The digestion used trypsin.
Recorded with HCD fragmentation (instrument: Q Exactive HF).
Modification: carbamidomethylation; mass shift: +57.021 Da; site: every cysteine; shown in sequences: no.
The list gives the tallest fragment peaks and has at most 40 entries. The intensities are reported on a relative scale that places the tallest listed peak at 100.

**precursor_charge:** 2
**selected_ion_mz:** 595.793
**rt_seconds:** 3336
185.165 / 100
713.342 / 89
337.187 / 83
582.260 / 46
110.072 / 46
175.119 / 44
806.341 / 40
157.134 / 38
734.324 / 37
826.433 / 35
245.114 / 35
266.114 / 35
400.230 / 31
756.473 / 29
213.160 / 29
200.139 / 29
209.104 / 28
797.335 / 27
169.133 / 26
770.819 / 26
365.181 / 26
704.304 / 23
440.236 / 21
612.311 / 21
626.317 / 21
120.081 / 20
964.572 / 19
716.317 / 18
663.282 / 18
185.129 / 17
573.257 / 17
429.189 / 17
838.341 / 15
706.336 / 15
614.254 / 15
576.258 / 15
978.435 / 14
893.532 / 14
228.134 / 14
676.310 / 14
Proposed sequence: VLGTFGYHAPE [low, 60%]
Marked peaks:
imm H 110.07
imm F 120.08
a_2 185.17
b_2 213.16
y_2 245.11
internal-GYHA 429.19
y_9 978.44